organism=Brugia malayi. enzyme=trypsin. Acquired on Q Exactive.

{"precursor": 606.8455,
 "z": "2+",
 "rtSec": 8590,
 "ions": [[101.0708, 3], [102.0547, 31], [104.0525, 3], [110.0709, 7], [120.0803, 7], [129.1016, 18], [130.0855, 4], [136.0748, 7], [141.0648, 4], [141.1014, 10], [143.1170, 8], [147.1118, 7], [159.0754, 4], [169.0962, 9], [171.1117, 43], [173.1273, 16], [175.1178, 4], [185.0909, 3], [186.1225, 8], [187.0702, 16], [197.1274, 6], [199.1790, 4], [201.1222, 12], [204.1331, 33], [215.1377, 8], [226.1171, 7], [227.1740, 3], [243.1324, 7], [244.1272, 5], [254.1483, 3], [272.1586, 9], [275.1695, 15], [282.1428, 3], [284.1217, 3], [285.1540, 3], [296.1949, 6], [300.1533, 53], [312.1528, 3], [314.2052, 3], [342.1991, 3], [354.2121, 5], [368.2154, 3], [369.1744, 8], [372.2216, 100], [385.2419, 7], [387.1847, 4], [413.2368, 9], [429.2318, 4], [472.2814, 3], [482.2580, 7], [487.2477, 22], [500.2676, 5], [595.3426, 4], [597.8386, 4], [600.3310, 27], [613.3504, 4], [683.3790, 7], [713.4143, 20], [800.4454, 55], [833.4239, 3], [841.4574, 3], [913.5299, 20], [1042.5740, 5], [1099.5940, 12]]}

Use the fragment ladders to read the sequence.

The precursor at m/z 606.8455, charge 2+, has a neutral mass of 1211.676 Da.

y ladder from the C-terminus, baseline water + proton = 19.018:
y1 147.1118: +128.0940 = K
y2 204.1331: +57.0213 = G
y3 275.1695: +71.0364 = A
y4 372.2216: +97.0521 = P
y5 487.2477: +115.0261 = D
y6 600.3310: +113.0833 = L/I
y7 713.4143: +113.0833 = L/I
y8 800.4454: +87.0311 = S
y9 913.5299: +113.0845 = L/I
y10 1042.5740: +129.0441 = E
y11 1099.5940: +57.0200 = G
Gap from the last y ion to MH+: 113.09 = L/I

Here is the b series, read from the N-terminus and starting from a proton (1.007):
b2 171.1117: +170.1044 = a gap that could be A + V, or G + L/I
b3 300.1533: +129.0416 = E
b4 413.2368: +113.0835 = L/I
b5 500.2676: +87.0308 = S
b6 613.3504: +113.0828 = L/I
b8 841.4574: +228.1070 = a gap that could be D + L/I, or E + V, or M + P

So the match is LGELSLLDPAGK, and its mass works out to 1211.676 Da. The masses do not tell L from I, so that choice is not read from the ladders.

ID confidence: almost certain
Fragment assignments: 372.22 [y4], 800.45 [y8], 300.15 [b3], 171.11 [b2], 204.13 [y2], 102.05 [imm E], 600.33 [y6], 487.25 [y5], 713.41 [y7], 913.53 [y9], 129.10 [y1-H2O], 187.07 [int GE], 173.13 [int LS-CO], 275.17 [y3], 1099.59 [y11], 201.12 [int LS], 141.10 [int PA-CO], 169.10 [int PA], 413.24 [b4], 272.16 [a3], 186.12 [y2-H2O], 215.14 [int EL-CO], 143.12 [a2], 147.11 [y1], 243.13 [int EL], 385.24 [a4], 226.12 [int PAG], 482.26 [b5-H2O], 296.19 [int LSL-H2O], 500.27 [b5], 354.21 [y4-H2O], 1042.57 [y10], 130.09 [y1-NH3], 199.18 [int LL-CO], 387.18 [int GELS], 595.34 [b6-H2O], 159.08 [int GE-CO], 597.84 [precursor-H2O^2], 613.35 [b6], 429.23 [int SLLD], 314.21 [int LSL], 284.12 [int DPA], 342.20 [int LLD], 227.17 [int LL], 841.46 [b8], 282.14 [b3-H2O]